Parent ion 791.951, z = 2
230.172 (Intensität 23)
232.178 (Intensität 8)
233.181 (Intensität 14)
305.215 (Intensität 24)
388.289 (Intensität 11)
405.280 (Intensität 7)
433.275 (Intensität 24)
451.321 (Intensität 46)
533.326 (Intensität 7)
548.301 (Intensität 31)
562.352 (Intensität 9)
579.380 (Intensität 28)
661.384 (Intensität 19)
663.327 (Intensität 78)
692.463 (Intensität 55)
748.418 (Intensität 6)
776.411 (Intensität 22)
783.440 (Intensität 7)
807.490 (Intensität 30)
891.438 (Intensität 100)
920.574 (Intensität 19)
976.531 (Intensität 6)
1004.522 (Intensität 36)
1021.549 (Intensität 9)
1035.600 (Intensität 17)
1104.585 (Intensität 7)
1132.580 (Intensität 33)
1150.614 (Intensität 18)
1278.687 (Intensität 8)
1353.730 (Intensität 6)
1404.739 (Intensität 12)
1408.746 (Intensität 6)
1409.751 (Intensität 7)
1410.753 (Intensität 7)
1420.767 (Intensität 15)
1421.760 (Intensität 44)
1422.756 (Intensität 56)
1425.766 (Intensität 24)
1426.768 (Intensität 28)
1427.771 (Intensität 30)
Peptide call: [TMTpro]-QDDIDLQK[TMTpro] (almost certain, 99%)
Formula: C56[13C]14H117N13[15N]4O23
Monoisotopic mass: 1581.8859 Da
Protein match: Telomeric repeat-binding factor 2-interacting protein 1 (TERF2IP, Q9NYB0)
Protein's organism: Homo sapiens
Fragment matches:
305.215 whole tag
405.280 a1
433.275 b1
451.321 y1
548.301 b2
562.352 y2-NH3
579.380 y2
663.327 b3
692.463 y3
748.418 a4
776.411 b4
783.440 precursor-NH3²⁺
807.490 y4
891.438 b5
920.574 y5
976.531 a6
1004.522 b6
1035.600 y6
1104.585 a7
1132.580 b7

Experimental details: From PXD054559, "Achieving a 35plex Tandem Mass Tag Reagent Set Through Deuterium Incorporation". This one is from Homo sapiens. The sample: material: cells. The peptides result from digestion with trypsin. The fragmentation method was HCD.